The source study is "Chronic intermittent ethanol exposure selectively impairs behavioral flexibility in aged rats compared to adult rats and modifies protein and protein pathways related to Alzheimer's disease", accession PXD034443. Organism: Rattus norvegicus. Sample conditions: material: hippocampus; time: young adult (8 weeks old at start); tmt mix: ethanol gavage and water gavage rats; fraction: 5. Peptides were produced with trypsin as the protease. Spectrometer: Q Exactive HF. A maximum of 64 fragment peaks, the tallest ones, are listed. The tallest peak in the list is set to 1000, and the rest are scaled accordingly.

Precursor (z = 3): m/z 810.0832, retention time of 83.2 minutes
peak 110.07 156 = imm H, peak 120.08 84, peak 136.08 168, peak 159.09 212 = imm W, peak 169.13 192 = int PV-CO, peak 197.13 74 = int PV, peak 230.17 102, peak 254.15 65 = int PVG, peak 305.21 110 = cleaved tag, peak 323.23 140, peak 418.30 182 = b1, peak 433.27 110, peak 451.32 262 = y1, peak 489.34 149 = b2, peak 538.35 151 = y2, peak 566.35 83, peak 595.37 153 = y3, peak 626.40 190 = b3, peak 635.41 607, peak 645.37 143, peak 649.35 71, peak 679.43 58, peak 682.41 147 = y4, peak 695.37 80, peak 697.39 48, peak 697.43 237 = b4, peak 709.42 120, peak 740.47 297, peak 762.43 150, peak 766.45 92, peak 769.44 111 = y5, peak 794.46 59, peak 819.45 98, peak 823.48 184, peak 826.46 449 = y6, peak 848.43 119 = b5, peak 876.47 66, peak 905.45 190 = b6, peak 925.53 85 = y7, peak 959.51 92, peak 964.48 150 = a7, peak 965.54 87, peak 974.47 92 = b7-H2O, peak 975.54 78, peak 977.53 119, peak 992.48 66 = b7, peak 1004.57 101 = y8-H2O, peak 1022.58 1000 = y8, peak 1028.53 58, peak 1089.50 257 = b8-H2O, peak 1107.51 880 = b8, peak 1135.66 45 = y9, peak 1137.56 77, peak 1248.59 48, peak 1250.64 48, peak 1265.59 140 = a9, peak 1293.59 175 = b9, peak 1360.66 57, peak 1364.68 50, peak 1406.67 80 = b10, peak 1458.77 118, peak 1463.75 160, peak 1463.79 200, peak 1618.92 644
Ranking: {"[TMTpro]-LAHAC[Trioxidation]GSDWIPVGSSGSK[TMTpro]": "90%"}
Modified residues: a TMTpro tag on the N-terminus, trioxidation on C5 and a TMTpro tag on K18 | Theoretical neutral mass: 2427.2350 Da | Mass error: -3.0 ppm | Matched intensity: 57% | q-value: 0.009 | Protein match: Neurochondrin (Ncdn, O35095) | Protein's organism: Rattus norvegicus | Residues whose order the peaks leave open: none